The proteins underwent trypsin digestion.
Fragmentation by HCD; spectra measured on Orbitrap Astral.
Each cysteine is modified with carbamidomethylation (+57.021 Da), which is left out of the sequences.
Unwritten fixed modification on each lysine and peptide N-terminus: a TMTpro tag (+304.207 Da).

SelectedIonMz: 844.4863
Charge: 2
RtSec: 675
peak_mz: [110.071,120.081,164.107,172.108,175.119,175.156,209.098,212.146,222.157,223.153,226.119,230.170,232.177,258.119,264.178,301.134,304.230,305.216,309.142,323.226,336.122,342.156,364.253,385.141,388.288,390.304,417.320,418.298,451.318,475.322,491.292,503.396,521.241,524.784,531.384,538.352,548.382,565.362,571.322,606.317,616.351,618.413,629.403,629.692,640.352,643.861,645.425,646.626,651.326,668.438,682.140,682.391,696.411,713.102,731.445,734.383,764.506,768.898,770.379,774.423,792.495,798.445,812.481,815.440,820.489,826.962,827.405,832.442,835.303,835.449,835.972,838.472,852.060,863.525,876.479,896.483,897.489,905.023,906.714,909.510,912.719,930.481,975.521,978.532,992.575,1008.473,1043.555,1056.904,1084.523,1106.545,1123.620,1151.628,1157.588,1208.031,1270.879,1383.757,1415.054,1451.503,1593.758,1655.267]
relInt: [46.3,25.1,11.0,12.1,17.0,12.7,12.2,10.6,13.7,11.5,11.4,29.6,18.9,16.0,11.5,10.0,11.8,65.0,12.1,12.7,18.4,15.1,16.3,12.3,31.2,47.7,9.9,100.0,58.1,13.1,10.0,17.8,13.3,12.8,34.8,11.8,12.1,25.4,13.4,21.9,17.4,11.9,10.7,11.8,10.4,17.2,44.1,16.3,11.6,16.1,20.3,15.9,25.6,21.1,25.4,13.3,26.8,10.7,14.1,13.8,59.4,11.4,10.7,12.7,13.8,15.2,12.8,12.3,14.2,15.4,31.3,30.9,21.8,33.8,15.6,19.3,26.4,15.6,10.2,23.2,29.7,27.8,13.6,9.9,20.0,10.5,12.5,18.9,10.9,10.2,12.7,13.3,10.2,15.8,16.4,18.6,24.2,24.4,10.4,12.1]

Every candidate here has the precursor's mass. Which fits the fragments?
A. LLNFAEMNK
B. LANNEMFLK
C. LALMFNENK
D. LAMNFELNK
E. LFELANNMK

Candidate A. Looking at matched b and y ions, we get 13 for A, 2 for B, 4 for C, 4 for D and 6 for E.

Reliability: very strong, 99%
Marked peaks:
- 451.318: y1 +K
- 565.362: y2 +N
- 696.411: y3 +M
- 896.483: y5 +AE
- 1043.555: y6 +F
- 1157.588: y7 +N
- 418.298: b1 +L
- 531.384: b2 +L
- 645.425: b3 +N
- 792.495: b4 +F
- 863.525: b5 +A
- 992.575: b6 +E
- 1123.620: b7 +M
- 390.304: a1
- 503.396: a2
- 835.972: precursor-NH3^2
- 120.081: imm. F
- 305.216: tag ion